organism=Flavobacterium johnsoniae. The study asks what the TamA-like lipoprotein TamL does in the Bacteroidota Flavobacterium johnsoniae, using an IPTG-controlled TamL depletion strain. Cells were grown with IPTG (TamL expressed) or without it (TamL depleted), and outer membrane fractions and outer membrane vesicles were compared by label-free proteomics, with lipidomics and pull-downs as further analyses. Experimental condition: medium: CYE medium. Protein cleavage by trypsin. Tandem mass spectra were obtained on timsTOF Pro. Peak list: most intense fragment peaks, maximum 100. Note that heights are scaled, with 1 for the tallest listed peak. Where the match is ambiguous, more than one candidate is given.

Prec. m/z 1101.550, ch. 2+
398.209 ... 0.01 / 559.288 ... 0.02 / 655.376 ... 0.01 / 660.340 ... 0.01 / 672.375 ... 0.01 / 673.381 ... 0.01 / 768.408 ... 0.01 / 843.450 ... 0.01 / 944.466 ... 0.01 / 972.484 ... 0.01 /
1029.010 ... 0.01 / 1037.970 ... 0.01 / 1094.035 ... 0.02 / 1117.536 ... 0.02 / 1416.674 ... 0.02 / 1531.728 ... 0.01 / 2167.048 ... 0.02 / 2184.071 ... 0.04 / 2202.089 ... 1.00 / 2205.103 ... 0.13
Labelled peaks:
2202.089,prec
559.288,b6
1416.674,y12
1117.536,y9
843.450,b9
660.340,y5
972.484,b10
768.408,b8-18
398.209,y3
672.375,b7
Likeliest peptide: AMITAALNGELDNVEYVNHK - probable
Formula: C95H152N26O32S
Theoretical neutral mass: 2201.0787 Da
Share of listed intensity explained: 80%
Bonds covered: 8 of 19
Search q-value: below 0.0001
Protein: Phosphoenolpyruvate carboxykinase (ATP) (pckA, A5FK68)
Taxon: Flavobacterium johnsoniae
Measured neutral mass: 2201.085 Da
Stretches of unproven order: A1-A6, D12-E15, Y16-V17, N18-K20